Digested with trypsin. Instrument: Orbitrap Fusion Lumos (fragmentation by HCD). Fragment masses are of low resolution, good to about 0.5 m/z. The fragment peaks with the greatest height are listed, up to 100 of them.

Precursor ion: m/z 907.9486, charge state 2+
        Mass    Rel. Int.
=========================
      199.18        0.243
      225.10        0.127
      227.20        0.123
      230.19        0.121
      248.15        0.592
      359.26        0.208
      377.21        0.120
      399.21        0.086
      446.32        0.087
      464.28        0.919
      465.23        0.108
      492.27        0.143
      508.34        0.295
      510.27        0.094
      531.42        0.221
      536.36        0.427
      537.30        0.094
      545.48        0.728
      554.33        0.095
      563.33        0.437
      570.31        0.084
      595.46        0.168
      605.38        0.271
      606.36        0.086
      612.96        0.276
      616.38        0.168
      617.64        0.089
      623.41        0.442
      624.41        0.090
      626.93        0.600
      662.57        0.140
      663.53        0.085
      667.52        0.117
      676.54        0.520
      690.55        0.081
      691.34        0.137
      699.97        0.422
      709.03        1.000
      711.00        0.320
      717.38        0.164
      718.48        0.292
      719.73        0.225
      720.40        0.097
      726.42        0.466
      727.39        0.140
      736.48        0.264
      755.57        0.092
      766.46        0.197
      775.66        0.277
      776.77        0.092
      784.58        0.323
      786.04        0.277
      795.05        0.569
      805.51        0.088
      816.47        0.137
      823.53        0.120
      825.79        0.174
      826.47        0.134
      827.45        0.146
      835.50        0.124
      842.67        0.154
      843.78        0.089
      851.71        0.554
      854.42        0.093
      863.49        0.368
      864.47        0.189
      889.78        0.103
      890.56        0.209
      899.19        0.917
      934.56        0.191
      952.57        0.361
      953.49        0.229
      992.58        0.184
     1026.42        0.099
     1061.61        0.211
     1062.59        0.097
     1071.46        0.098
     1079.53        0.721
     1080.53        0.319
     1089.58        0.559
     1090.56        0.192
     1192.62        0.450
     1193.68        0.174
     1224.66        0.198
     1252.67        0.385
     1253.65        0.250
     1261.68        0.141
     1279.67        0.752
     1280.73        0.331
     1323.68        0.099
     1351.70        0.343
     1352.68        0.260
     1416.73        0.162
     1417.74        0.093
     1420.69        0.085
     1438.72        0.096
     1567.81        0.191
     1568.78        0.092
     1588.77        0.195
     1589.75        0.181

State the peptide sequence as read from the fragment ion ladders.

The precursor at m/z 907.9486 with charge 2+ has a neutral mass of 1813.883 Da.

The y series is read from the C-terminus and starts from water plus a proton (19.018):
y2 248.15: +229.13 = a gap that could be D + N, or K/Q + T
y3 377.21: +129.06 = E
y4 464.28: +87.07 = S
y5 563.33: +99.05 = V
y6 726.42: +163.09 = Y
y7 863.49: +137.07 = H
y8 992.58: +129.09 = E
y9 1079.53: +86.95 = S
y10 1192.62: +113.09 = L/I
y11 1279.67: +87.05 = S
y12 1416.73: +137.06 = H
y14 1588.77: +172.04 = a gap that could be A + T, or D + G
The last y ion falls 226.12 short of MH+, which corresponds to a gap that could be E + P, or L/I + L/I

Series: b; read from: N-terminus; start: a proton (1.007):
b2 227.20: +226.19 = a gap that could be E + P, or L/I + L/I
b4 399.21: +172.01 = a gap that could be A + T, or D + G
b5 536.36: +137.15 = H
b6 623.41: +87.05 = S
b7 736.48: +113.07 = L/I
b8 823.53: +87.05 = S
b9 952.57: +129.04 = E
b10 1089.58: +137.01 = H
b11 1252.67: +163.09 = Y
b12 1351.70: +99.03 = V
b13 1438.72: +87.02 = S
b14 1567.81: +129.09 = E
Subtract the last b ion from the whole peptide (MH+, less water): 229.07 = a gap that could be D + N, or K/Q + T

What the steps support is [gap 226.19][gap 172.01]HSLSEHYVSE[gap 229.13]; they leave the rest open. Each L may be isoleucine.

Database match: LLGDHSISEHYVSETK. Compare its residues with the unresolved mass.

LL weighs 226.168, for the gap of 226.19.
GD weighs 172.048, for the gap of 172.01.
TK weighs 229.143, for the gap of 229.13.
Whole peptide: calculated 1813.885 Da, measured 1813.883.

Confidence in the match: 0.99
Annotation:
248.15 y2+
377.21 y3+
464.28 y4+
563.33 y5+
726.42 y6+
863.49 y7+
992.58 y8+
1079.53 y9+
1192.62 y10+
1279.67 y11+
1416.73 y12+
709.03 y12++
766.46 y13++
1588.77 y14+
795.05 y14++
851.71 y15++
227.20 b2+
399.21 b4+
536.36 b5+
623.41 b6+
736.48 b7+
823.53 b8+
952.57 b9+
1089.58 b10+
545.48 b10++
1252.67 b11+
626.93 b11++
1351.70 b12+
676.54 b12++
1438.72 b13+
1567.81 b14+
784.58 b14++
230.19 y2-H2O+
359.26 y3-H2O+
1261.68 y11-H2O+
605.38 b6-H2O+
718.48 b7-H2O+
805.51 b8-H2O+
934.56 b9-H2O+
1420.69 b13-H2O+
199.18 a2+
508.34 a5+
595.46 a6+
1224.66 a11+
1323.68 a12+
1061.61 a10+ or y9-H2O+
899.19 p-H2O++
465.23 y4+ isotope
537.30 b5+ isotope
606.36 b6-H2O+ isotope
624.41 b6+ isotope
727.39 y6+ isotope
864.47 y7+ isotope
953.49 b9+ isotope
1080.53 y9+ isotope
1090.56 b10+ isotope
1193.68 y10+ isotope
1253.65 b11+ isotope
1280.73 y11+ isotope
1352.68 b12+ isotope
1417.74 y12+ isotope
1568.78 b14+ isotope
1589.75 y14+ isotope